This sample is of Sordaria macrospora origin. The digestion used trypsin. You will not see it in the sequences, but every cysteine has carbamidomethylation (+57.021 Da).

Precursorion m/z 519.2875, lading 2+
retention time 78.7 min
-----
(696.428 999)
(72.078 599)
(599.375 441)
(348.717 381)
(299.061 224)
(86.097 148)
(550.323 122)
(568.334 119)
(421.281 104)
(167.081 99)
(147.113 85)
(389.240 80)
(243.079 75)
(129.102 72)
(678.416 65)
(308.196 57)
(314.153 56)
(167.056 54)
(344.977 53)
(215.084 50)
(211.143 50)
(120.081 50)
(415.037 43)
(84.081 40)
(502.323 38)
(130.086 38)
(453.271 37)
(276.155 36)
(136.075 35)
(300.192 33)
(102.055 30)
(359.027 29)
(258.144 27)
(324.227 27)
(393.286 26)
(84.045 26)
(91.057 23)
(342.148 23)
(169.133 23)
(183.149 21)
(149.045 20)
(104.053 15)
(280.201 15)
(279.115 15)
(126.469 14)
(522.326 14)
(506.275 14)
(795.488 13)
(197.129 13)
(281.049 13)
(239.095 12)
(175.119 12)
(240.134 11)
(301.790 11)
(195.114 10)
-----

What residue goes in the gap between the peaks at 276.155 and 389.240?
Subtraction gives 113.085, which matches the residue mass of leucine or isoleucine (L/I) (113.084).

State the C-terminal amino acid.
K, lysine.

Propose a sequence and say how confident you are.
* (pyro)-QMVPPLLEK - 99%

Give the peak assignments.
84.045 a1, 84.081 immonium K-NH3, 86.097 immonium L/I, 102.055 immonium E, 104.053 immonium M, 129.102 y1-H2O, 130.086 y1-NH3, 147.113 y1, 169.133 int VP-CO, 183.149 int PL-CO, 195.114 int PP, 197.129 int VP, 211.143 int PL, 215.084 a2, 243.079 b2, 258.144 y2-H2O, 276.155 y2, 300.192 y5++, 308.196 int PPL, 314.153 a3, 324.227 int PLL, 342.148 b3, 348.717 y6++, 389.240 y3, 421.281 int PPLL, 453.271 int PLLE, 502.323 y4, 550.323 int PPLLE, 599.375 y5, 678.416 y6-H2O, 696.428 y6, 795.488 y7

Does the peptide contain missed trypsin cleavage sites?
There are none.

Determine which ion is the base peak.
The peak at m/z 696.428 is the ion y6, which here means the last 6 residues (PPLLEK), charge 1+.

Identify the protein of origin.
ATP-dependent (S)-NAD(P)H-hydrate dehydratase (SMACR_05960, A0A8S8ZX70), residues 24 to 32.